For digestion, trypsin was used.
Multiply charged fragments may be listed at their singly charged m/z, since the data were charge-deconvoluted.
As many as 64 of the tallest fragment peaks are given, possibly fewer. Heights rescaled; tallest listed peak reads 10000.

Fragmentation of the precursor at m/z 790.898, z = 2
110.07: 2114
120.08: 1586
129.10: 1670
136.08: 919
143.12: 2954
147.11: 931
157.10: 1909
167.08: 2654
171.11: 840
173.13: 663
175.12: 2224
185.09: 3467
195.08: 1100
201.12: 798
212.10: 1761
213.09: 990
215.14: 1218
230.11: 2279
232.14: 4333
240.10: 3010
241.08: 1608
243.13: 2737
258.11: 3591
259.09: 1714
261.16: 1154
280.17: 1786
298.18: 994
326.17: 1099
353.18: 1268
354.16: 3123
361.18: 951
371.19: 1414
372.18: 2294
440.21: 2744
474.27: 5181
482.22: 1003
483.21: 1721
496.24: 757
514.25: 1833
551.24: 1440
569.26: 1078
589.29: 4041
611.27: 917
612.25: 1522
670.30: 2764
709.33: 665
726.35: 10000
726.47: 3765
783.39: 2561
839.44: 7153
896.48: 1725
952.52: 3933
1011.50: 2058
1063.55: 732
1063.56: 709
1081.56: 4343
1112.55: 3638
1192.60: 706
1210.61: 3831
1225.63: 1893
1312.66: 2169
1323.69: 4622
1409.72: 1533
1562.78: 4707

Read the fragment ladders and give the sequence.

Precursor m/z = 790.898, charge = 2+, neutral mass = 1579.781 Da.

y-ion ladder, read starting at the C-terminus, from H2O plus a proton (19.018):
y1 175.12: +156.10 = R
y2 232.14: +57.02 = G
y3 361.18: +129.04 = E
y4 474.27: +113.09 = L/I
y5 589.29: +115.02 = D
y6 726.35: +137.06 = H
y7 839.44: +113.09 = L/I
y8 952.52: +113.08 = L/I
y9 1081.56: +129.04 = E
y10 1210.61: +129.05 = E
y11 1323.69: +113.08 = L/I
From: last y ion; to: whole peptide (MH+); difference: 257.10 = possibly A + W, or C(+57.02) + P, or E + Q (order not shown)

b series | from N-terminus | start H+ (1.007):
b2 258.11: +257.10 = possibly A + W, or C(+57.02) + P, or E + Q (order not shown)
b3 371.19: +113.08 = L/I

That gives <257.10>LEELLHDLEGR; these steps do not settle the rest. Read L as L or I.

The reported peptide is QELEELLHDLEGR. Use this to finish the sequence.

257.10: QE, 257.101 by calculation
Calculated mass 1579.784 Da; observed 1579.781 Da.

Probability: 99%
Ion assignments:
| m/z | ion |
|---|---|
| 726.35 | y6 |
| 839.44 | y7 |
| 474.27 | y4 |
| 1323.69 | y11 |
| 1081.56 | y9 |
| 232.14 | y2 |
| 589.29 | y5 |
| 952.52 | y8 |
| 1210.61 | y10 |
| 258.11 | b2 |
| 354.16 | b3-NH3 |
| 240.10 | b2-H2O |
| 243.13 | EL internal |
| 372.18 | ELE internal |
| 230.11 | a2 |
| 175.12 | y1 |
| 110.07 | H immonium |
| 483.21 | b4-NH3 |
| 259.09 | EE internal |
| 241.08 | b2-NH3 |
| 612.25 | b5-NH3 |
| 371.19 | b3 |
| 353.18 | b3-H2O |
| 215.14 | EL-CO internal |
| 482.22 | b4-H2O |
| 361.18 | y3 |
| 611.27 | b5-H2O |
| 1063.55 | y9-H2O |
| 1192.60 | y10-H2O |
| 709.33 | y6-NH3 |